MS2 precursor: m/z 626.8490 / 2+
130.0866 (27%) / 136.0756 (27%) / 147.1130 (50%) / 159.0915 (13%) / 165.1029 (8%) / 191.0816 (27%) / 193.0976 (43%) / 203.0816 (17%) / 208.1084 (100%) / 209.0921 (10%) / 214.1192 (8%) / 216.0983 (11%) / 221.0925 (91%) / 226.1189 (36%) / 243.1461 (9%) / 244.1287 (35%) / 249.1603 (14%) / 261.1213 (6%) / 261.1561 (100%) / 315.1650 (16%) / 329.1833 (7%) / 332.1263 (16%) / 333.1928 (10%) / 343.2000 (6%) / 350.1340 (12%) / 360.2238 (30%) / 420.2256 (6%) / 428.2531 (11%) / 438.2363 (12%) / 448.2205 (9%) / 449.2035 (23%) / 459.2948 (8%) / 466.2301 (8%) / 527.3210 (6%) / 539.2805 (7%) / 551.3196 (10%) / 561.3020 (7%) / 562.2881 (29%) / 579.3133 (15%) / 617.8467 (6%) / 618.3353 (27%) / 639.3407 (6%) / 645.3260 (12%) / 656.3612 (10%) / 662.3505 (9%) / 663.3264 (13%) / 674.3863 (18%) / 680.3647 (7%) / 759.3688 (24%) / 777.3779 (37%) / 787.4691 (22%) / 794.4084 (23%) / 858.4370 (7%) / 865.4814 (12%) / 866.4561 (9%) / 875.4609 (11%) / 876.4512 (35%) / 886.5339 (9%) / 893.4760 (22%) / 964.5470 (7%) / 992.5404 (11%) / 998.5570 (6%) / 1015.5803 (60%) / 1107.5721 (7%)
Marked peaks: y1 147.1130, y2 261.1561, y3 360.2238, y4 459.2948, y6 674.3863, y7 787.4691, y8 886.5339, b4 466.2301, b5 579.3133, b6 680.3647, b7 794.4084, b8 893.4760, b9 992.5404, y1-NH3 130.0866, y2-H2O 243.1461, y2-NH3 244.1287, y3-NH3 343.2000, y6-NH3^2 329.1833, y10-NH3 1107.5721, b3-NH3 350.1340, b4-H2O 448.2205, b4-NH3 449.2035, b5-H2O 561.3020, b5-NH3 562.2881, b6-H2O 662.3505, b6-NH3 663.3264, b7-NH3 777.3779, b8-H2O 875.4609, b8-NH3 876.4512, b8-H2O^2 438.2363, a5 551.3196, a8 865.4814, a9 964.5470, precursor-H2O^2 617.8467, precursor-NH3^2 618.3353, internal-NV 214.1192, internal-TN 216.0983, internal-TNV 315.1650, internal-VITN 428.2531
First choice: KSEVITNVVNK and a sodium ion in place of a proton (+21.982 Da), position not fixed by the fragments, probability 90%

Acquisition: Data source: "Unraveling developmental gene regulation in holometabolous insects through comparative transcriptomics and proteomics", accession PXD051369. The biological material was derived from Bombyx mori. Sample details: material: whole animal; time: egg, freshly laid (white); stage: egg. Protease: trypsin. Fragmentation by HCD; spectra measured on Orbitrap Exploris 480.